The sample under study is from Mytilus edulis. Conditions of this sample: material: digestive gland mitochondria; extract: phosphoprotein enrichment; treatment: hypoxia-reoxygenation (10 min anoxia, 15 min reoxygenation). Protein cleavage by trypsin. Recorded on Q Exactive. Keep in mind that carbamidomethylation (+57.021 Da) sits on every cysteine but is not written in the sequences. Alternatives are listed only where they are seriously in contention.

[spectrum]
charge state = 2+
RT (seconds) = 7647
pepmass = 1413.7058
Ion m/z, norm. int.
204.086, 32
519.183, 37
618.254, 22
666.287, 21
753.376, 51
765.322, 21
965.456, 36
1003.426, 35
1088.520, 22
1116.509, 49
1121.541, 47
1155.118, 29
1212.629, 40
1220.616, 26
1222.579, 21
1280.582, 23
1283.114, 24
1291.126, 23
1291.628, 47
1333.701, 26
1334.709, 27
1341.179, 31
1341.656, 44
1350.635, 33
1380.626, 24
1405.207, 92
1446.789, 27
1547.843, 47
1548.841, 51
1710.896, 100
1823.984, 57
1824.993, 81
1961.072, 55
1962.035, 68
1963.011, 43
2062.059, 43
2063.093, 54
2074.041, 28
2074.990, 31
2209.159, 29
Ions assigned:
753.376,y(6)
965.456,y(8)
1121.541,y(9)
1220.616,y(10)
1333.701,y(11)
1446.789,y(12)
1547.843,y(13)
1710.896,y(14)
1823.984,y(15)
1961.072,y(16)
2062.059,y(17)
2209.159,y(18)
519.183,b(4)
618.254,b(5)
765.322,b(6)
1003.426,b(8)
1116.509,b(9)
1380.626,b(11)
2074.041,b(17)
1291.126,b(21)^2+
1088.520,a(9)
1405.207,precursor-NH3^2+
1291.628,b(21)^2+ 13C
1334.709,y(11) 13C
1548.841,y(13) 13C
1824.993,y(15) 13C
Candidates: {"CKDDVFTHLYTLIVRPDNTYEVK": "99%"}
Mods: only the fixed ones
Precursor mass error: -3.1 ppm
Explained intensity: 69%
Bonds covered: 14 of 22
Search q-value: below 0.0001
Neutral mass: 2825.397 Da
Order taken from the database: C1-D4, P16-D17, N18-E21, V22-K23